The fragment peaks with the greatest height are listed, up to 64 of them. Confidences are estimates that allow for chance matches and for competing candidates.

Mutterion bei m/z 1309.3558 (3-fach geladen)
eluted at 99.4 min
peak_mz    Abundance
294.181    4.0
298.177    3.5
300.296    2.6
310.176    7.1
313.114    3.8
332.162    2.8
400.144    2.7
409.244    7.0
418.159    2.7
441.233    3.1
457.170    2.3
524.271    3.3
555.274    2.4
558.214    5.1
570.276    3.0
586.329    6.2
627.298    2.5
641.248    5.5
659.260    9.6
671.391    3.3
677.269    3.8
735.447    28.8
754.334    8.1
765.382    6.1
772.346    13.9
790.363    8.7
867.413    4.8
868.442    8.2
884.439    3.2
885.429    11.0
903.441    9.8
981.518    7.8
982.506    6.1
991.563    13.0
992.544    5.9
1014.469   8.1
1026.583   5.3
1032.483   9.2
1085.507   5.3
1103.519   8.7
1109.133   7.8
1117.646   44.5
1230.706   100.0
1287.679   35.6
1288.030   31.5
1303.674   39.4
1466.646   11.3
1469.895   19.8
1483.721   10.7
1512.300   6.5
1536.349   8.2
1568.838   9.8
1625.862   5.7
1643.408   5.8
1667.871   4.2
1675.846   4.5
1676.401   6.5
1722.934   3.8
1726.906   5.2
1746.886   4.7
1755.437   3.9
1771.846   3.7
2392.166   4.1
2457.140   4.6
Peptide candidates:
- DGSASGTTLLEALDC[Dioxidation]ILPPTRPTDKPLRLPLQDVYK (confidence 0.35)
Fragment annotation: [(310.176, "y2"), (409.244, "y3"), (524.271, "y4"), (671.391, "y11^2"), (1469.895, "y12"), (735.447, "y12^2"), (1117.646, "y19^2"), (1230.706, "y21^2"), (1512.300, "y26^2"), (1568.838, "y27^2"), (418.159, "b5"), (677.269, "b8"), (790.363, "b9"), (903.441, "b10"), (1032.483, "b11"), (1103.519, "b12"), (1466.646, "b15"), (2457.140, "b24"), (1109.133, "y19-NH3^2"), (313.114, "b4-H2O"), (400.144, "b5-H2O"), (457.170, "b6-H2O"), (558.214, "b7-H2O"), (659.260, "b8-H2O"), (772.346, "b9-H2O"), (885.429, "b10-H2O"), (1014.469, "b11-H2O"), (1085.507, "b12-H2O"), (1771.846, "b18-H2O"), (1303.674, "p-NH3^3")]

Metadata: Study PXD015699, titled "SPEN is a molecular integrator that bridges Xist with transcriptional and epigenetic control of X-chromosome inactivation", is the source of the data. Species: Mus musculus. The sample: material: nuclear extract; extract: GFP-trap immunoprecipitate. Proteolytic enzyme: trypsin. Mass spectrometer Q Exactive HF-X, fragmentation HCD.